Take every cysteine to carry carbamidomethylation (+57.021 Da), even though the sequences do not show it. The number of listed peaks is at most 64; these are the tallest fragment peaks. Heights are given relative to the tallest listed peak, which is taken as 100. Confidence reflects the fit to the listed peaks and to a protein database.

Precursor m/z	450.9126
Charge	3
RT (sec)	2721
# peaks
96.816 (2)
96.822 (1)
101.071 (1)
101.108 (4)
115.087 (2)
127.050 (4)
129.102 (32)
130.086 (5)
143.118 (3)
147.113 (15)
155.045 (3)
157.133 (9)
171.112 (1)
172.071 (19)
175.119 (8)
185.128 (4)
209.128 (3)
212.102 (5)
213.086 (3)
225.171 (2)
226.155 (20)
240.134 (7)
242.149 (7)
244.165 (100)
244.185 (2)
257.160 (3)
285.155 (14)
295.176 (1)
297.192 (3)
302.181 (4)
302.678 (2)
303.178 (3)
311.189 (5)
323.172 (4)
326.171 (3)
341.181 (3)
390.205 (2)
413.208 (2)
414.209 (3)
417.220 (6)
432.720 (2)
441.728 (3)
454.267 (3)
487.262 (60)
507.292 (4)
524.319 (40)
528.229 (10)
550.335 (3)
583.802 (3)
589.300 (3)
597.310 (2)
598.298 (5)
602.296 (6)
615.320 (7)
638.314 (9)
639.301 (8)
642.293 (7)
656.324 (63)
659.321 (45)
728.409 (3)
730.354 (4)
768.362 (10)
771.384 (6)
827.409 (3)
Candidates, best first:
1. ALKPNPAGNANQR | 0.99
Precursor error: -0.3 ppm
Residues whose order the peaks leave open: A1-L2, K3-N5, N9-A10
Marked peaks:
y1+: 175.119
y2+: 303.178
y3+: 417.220
y5+: 602.296
y6+: 659.321
y7+: 730.354
y8+: 827.409
y8++: 414.209
y11++: 583.802
b2+: 185.128
b5+: 524.319
b6++: 311.189
y6-NH3+: 642.293
b5-NH3+: 507.292
b6-H2O++: 302.181
b6-NH3++: 302.678
a2+: 157.133
Q immonium: 101.071
K immonium: 101.108
Likely interfering peptide: KPDLSDPK, charge 2, m/z 450.24; its peaks: y1+ 147.113, b2+ 226.155, y2+ 244.165, b3+ 341.181, b4+ 454.267, b6+ 656.324, y7+ 771.384

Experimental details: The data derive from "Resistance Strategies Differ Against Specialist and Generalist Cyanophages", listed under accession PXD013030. Experimental condition: organism: Synechococcus; treatment: cyanophage infection. Enzyme used for proteolysis: trypsin. Measured on Q Exactive (HCD).